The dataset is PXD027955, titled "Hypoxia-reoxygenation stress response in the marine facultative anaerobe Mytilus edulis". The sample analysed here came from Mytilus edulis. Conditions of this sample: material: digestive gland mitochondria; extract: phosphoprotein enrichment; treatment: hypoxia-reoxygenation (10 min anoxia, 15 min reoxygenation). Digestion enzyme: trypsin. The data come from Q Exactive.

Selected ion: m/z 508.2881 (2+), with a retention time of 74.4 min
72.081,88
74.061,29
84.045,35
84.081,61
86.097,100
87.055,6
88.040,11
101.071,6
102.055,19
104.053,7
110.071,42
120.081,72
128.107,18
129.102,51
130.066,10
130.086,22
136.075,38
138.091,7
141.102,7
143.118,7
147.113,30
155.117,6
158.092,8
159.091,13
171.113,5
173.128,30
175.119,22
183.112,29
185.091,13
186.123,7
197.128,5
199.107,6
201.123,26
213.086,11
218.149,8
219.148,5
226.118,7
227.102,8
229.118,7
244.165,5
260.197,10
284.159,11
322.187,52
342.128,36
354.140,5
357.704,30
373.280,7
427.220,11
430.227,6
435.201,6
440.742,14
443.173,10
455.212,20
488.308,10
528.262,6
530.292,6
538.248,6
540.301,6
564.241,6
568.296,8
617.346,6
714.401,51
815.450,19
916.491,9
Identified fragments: V immonium (72.081) | T immonium (74.061) | E-H2O immonium (84.045) | K-NH3 immonium (84.081) | L/I immonium (86.097) | D immonium (88.040) | E immonium (102.055) | y1-H2O (129.102) | y1-NH3 (130.086) | y1 (147.113) | a2 (173.128) | b2-H2O (183.112) | b2 (201.123) | y2 (260.197) | b3-H2O (284.159) | int PED (342.128) | y6^2 (357.704) | y3 (373.280) | int TPED (443.173) | int PEDI (455.212) | y4 (488.308) | b5 (528.262) | int PEDIL (568.296) | y5 (617.346) | y6 (714.401) | y7 (815.450) | y8 (916.491)
Putative peptide: VTTPEDILK (high)
Mods: none
Intensity explained: 62%
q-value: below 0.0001
Neutral mass: 1014.562 Da
Order taken from the database: none